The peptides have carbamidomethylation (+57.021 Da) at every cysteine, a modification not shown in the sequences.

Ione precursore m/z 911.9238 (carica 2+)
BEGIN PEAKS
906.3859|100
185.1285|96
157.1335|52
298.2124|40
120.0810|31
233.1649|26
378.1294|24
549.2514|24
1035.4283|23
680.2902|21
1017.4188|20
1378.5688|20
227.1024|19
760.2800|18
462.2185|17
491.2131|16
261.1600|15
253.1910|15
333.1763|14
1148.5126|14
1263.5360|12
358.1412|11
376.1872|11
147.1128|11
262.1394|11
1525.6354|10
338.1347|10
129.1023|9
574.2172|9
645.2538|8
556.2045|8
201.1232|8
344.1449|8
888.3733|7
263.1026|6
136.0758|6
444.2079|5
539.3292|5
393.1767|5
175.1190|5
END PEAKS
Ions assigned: y1 +K = 147.1128, y2 +D = 262.1394, y3 +A = 333.1763, y4 +E = 462.2185, y5 +S = 549.2514, y6 +M = 680.2902, y8 +PE = 906.3859, y9 +E = 1035.4283, y10 +I = 1148.5126, y11 +D = 1263.5360, y12 +D = 1378.5688, y13 +F = 1525.6354, b2 +AL = 185.1285, b3 +L = 298.2124, y1-H2O = 129.1023, y4-H2O = 444.2079, y8-H2O = 888.3733, y9-H2O = 1017.4188, a2 = 157.1335, internal EP = 227.1024, internal LF-CO = 233.1649, internal LF = 261.1600, internal FD = 263.1026, internal DDI = 344.1449, internal PEM = 358.1412, internal LFD = 376.1872, internal FDD = 378.1294, internal LFDD = 491.2131, internal PEMSE = 574.2172, internal PEMSEA = 645.2538, imm(F) = 120.0810
Sequence: ALLFDDIEPEMSEADK
Posterior probability: 99%
Runners-up: -
Modifications: none
Calculated monoisotopic mass: 1821.8342 Da
Precursor error: -0.7 ppm
Matched intensity: 90%
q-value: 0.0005
Measured neutral mass: 1821.833 Da
Specificity: one end was not made by the enzyme
Residues whose order the peaks leave open: A1-L2, P9-E10

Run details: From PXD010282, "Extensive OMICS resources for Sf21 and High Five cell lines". Species in the dataset: Spodoptera frugiperda and Trichoplusia ni. The sample: strain: Sf21; material: cells; extract: tryptic peptides, high pH reversed-phase prefractionated; method: MaxQuant Andromeda peak list, HCD FTMS. The protein sample was treated with trypsin for digestion. Peaks come from MaxQuant's processed lists, in which most multiply charged fragments are given as 1+.